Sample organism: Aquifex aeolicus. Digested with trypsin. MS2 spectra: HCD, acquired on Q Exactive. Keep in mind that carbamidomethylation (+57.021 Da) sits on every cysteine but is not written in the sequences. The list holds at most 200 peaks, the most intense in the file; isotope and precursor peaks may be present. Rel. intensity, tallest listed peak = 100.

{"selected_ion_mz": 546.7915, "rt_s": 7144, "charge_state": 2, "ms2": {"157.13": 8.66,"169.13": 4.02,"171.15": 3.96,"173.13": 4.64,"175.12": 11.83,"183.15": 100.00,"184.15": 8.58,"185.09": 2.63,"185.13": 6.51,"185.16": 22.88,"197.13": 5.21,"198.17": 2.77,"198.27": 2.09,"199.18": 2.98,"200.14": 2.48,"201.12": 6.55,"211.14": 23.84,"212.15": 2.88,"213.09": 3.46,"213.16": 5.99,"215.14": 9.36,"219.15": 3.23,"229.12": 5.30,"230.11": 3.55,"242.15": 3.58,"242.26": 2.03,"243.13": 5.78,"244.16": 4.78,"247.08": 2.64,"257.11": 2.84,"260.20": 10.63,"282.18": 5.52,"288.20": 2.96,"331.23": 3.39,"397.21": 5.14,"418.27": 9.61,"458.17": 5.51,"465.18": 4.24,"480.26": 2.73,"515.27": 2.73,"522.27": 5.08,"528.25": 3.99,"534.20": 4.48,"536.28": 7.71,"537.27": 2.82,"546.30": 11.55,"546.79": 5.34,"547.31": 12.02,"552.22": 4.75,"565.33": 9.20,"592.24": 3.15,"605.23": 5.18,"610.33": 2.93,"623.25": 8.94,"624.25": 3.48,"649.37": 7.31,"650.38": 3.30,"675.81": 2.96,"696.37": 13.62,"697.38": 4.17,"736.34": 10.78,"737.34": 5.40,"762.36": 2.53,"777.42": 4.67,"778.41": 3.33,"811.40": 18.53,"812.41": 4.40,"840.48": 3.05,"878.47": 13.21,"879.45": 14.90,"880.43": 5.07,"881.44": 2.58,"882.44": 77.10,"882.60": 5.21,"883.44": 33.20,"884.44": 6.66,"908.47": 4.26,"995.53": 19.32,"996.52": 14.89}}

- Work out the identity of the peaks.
  int IA-CO: 157.13
a2: 183.15
a2 M+1: 184.15
int IA: 185.13
b2: 211.14
b2 M+1: 212.15
int DM: 247.08
y2: 260.20
b3: 282.18
y3: 331.23
b4: 397.21
y4: 418.27
int ADMF: 465.18
b5: 528.25
prec++: 546.79
y5: 565.33
y6: 696.37
y6 M+1: 697.38
b7: 762.36
y7: 811.40
y8: 882.44
y8 M+1: 883.44
y8 M+2: 884.44
y9: 995.53

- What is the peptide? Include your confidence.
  {"PIADMFSAIK": "99%"}

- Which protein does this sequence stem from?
  Small ribosomal subunit protein uS8 (rpsH, O67566), residues 6 to 15.

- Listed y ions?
  y2, y3, y4, y5, y6, y7, y8 and y9.

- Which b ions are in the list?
  b2, b3, b4, b5 and b7.